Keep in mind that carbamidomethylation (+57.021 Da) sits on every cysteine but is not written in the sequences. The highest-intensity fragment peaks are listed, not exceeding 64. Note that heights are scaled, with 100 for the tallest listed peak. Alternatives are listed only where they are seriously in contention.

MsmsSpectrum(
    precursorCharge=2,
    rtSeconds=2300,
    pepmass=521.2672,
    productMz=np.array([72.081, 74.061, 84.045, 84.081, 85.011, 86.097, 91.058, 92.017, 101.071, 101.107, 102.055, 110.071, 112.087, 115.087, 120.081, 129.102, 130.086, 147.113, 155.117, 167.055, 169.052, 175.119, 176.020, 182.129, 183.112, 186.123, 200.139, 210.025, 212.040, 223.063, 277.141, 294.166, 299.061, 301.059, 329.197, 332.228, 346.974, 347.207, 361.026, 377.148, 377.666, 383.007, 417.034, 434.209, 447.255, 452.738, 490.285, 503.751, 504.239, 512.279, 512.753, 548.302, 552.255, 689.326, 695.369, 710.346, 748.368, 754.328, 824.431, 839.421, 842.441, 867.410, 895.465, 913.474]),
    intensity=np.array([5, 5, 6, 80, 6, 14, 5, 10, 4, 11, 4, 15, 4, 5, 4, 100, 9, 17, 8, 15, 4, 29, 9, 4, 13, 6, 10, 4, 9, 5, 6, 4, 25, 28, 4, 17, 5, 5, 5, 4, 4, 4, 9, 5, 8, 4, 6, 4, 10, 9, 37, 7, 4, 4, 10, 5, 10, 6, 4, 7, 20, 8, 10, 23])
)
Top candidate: HREEMALR (95%)
Calculated mass: 1040.5185 Da
Backbone bonds with an ion: 5 of 7
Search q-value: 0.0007
Protein match: Sperm-associated antigen 5 (SPAG5, Q96R06)
Taxon: Homo sapiens
Assigned peaks:
175.12: y1+ +R
490.29: y4+ +MAL
748.37: y6+ +EE
452.74: y7++ +R
294.17: b2+ +HR
552.26: b4+ +EE
754.33: b6+ +MA
377.67: b6++
867.41: b7+ +L
434.21: b7++
277.14: b2-NH3+
839.42: a7+
512.75: precursor-NH3++
84.05: immonium E-H2O
86.10: immonium L/I
102.06: immonium E
110.07: immonium H
112.09: immonium R-NH3

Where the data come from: Species in the dataset: Homo sapiens and Mus musculus. Digestion of the proteins employed trypsin. Analysis was carried out on Q Exactive.